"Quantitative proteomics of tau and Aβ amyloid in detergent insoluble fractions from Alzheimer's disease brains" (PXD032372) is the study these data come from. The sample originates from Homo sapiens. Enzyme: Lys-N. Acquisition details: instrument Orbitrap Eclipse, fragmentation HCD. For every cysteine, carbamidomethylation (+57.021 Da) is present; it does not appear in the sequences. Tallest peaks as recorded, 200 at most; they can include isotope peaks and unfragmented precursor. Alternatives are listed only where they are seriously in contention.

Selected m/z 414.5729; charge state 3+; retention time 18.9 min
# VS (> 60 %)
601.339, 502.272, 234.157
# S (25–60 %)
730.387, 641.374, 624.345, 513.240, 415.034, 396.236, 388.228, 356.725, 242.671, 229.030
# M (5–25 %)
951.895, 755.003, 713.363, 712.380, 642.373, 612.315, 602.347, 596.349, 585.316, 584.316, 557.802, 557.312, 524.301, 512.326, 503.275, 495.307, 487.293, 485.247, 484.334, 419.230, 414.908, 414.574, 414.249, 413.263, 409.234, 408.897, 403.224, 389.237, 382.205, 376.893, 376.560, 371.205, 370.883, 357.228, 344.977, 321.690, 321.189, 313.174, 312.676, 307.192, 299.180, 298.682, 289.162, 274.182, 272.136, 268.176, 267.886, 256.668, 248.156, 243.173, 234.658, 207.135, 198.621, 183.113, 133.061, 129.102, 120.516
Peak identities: 133.061 is y1 +N, 289.162 is y2 +R, 388.228 is y3 +V, 502.272 is y4 +N, 601.339 is y5 +V, 730.387 is y6 +E, 557.312 is y9^2+ +RQV, 207.135 is b3^2+ +KRQ, 512.326 is b4 +V, 256.668 is b4^2+, 641.374 is b5 +E, 321.189 is b5^2+, 272.136 is y2-NH3, 371.205 is y3-NH3, 485.247 is y4-NH3, 584.316 is y5-NH3, 712.380 is y6-H2O, 713.363 is y6-NH3, 268.176 is b2-NH3, 396.236 is b3-NH3, 198.621 is b3-NH3^2+, 495.307 is b4-NH3, 248.156 is b4-NH3^2+, 624.345 is b5-NH3, 312.676 is b5-NH3^2+, 419.230 is b7-NH3^2+, 484.334 is a4, 408.897 is parent-NH3^3+, 414.574 is parent^3+, 321.690 is b5^2+ isotope, 409.234 is parent-NH3^3+ isotope, 414.908 is parent^3+ isotope, 503.275 is y4 isotope, 585.316 is y5-NH3 isotope, 602.347 is y5 isotope, 642.373 is b5 isotope
Peptide call: KRQVEVNVRN, secure, 99%
Formula: C51H92N20O16
Theoretical neutral mass: 1240.7000 Da
Matched intensity: 58%
Bonds covered: 8 of 9
Observed mass: 1240.697 Da
Residues whose order the peaks leave open: R2-Q3